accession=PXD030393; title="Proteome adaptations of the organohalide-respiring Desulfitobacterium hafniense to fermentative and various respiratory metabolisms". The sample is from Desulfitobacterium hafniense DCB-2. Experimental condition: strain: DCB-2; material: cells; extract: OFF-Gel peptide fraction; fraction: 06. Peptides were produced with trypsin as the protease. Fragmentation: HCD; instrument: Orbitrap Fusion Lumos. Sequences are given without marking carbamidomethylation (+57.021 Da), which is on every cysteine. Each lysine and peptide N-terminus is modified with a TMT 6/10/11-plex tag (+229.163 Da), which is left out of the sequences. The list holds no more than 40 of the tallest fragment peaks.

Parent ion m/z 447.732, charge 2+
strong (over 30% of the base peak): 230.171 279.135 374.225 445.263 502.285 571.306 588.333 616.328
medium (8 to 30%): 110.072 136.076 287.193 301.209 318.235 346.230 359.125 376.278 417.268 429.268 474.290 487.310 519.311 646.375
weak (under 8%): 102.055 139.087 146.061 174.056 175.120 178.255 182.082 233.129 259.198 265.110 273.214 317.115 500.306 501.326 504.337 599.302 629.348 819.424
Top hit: GSAGNPY (prob. 99%)
Mods: only the fixed ones
Backbone bonds with an ion: 6 of 6
Species: Desulfitobacterium hafniense
Specificity: one end was not made by the enzyme
Residues the ladder does not order: none
Peaks accounted for: 136.076 (immonium Y), 182.082 (y1), 230.171 (cleaved tag), 259.198 (a1), 279.135 (y2), 287.193 (b1), 346.230 (a2), 374.225 (b2), 417.268 (a3), 445.263 (b3), 474.290 (a4), 502.285 (b4), 588.333 (a5), 599.302 (b5-NH3), 616.328 (b5)